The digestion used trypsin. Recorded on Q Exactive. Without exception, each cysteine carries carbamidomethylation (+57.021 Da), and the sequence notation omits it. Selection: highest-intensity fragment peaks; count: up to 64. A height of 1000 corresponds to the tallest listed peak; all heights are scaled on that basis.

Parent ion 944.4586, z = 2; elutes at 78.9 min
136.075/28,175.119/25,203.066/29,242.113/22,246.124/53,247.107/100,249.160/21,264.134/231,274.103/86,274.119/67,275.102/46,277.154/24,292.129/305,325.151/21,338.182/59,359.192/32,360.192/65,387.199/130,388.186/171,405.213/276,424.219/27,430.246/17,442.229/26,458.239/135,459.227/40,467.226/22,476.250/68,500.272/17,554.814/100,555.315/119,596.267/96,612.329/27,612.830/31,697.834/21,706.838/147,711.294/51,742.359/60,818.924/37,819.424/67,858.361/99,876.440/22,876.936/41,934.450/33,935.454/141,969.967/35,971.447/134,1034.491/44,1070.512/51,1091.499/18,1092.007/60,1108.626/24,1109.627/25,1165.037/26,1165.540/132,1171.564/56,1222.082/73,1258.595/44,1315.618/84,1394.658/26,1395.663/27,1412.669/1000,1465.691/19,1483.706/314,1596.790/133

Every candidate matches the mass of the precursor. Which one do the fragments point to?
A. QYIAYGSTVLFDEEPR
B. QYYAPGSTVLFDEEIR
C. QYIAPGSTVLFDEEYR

QYIAPGSTVLFDEEYR, candidate C. The number of matched b and y ions is 9 for A, 3 for B and 19 for C.

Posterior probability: 0.99
Assigned peaks:
- 1412.669: y12
- 1483.706: y13
- 292.129: b2
- 405.213: b3
- 264.134: a2
- 388.186: b3-NH3
- 706.838: y12++
- 935.454: precursor-H2O++
- 458.239: b4-H2O
- 971.447: y7
- 1596.790: y14
- 387.199: b3-H2O
- 555.315: int PGSTVL
- 858.361: y6
- 596.267: y4
- 1315.618: y11
- 476.250: b4
- 274.119: b2-H2O
- 742.359: y13++
- 338.182: y2
- 1171.564: y9
- 1070.512: y8
- 711.294: y5
- 275.102: b2-NH3
- 1258.595: y10
- 459.227: b4-NH3
- 136.075: immonium Y
- 1395.663: y12-H2O isotope
- 442.229: int PGSTV
- 1394.658: y12-H2O
- 175.119: y1
- 277.154: int YI
- 242.113: int PGS
- 467.226: y3
- 249.160: int YI-CO
- 697.834: y12-H2O++
- 1465.691: y13-H2O